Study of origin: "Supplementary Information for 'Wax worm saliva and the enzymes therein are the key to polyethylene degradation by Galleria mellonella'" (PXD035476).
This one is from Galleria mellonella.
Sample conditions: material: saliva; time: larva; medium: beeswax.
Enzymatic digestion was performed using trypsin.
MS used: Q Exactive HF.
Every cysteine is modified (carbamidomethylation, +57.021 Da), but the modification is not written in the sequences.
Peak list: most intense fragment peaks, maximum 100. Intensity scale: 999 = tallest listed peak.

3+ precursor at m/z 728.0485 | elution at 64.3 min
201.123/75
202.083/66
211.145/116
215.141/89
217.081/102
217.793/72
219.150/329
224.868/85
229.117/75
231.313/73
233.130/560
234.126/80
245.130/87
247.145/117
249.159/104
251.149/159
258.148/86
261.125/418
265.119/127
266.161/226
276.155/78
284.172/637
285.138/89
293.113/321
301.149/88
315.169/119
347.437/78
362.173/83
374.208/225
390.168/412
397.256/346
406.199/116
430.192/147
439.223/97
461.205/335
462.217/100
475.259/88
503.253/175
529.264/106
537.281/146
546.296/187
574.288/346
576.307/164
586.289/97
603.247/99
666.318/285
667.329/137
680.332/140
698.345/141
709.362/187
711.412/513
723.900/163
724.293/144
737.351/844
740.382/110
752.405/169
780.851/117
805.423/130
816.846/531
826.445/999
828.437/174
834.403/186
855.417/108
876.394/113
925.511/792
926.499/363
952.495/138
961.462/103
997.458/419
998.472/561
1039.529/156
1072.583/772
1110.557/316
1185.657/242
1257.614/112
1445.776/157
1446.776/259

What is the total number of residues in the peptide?
18 amino acid residues.

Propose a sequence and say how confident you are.
APYEIYPYLFVDSNILHK
Confidence: confident

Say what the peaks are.
  284.172 y2 +HK
  397.256 y3 +L
  711.412 y6 +SNI
  826.445 y7 +D
  925.511 y8 +V
  1072.583 y9 +F
  1185.657 y10 +L
  1445.776 y12 +PY
  461.205 b4
  574.288 b5 +I
  737.351 b6 +Y
  834.403 b7 +P
  997.458 b8 +Y
  1110.557 b9 +L
  1257.614 b10 +F
  266.161 y2-H2O
  546.296 a5
  202.083 int. SN
  219.150 int. FV-CO
  233.130 int. PY-CO
  247.145 int. FV
  251.149 int. LH
  261.125 int. PY
  265.119 int. YE-CO
  293.113 int. YE
  315.169 int. SNI
  362.173 int. FVD
  374.208 int. IYP
  390.168 int. PYE
  406.199 int. YEI
  430.192 int. DSNI
  475.259 int. LFVD
  503.253 int. PYEI
  666.318 int. PYEIY
  1446.776 y12 isotope

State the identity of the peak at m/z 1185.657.
The peak at m/z 1185.657 belongs to y10, i.e. the last 10 residues (LFVDSNILHK), charge 1+.

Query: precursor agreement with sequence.
The deviation from the calculated m/z of 728.0455 is +4.1 ppm.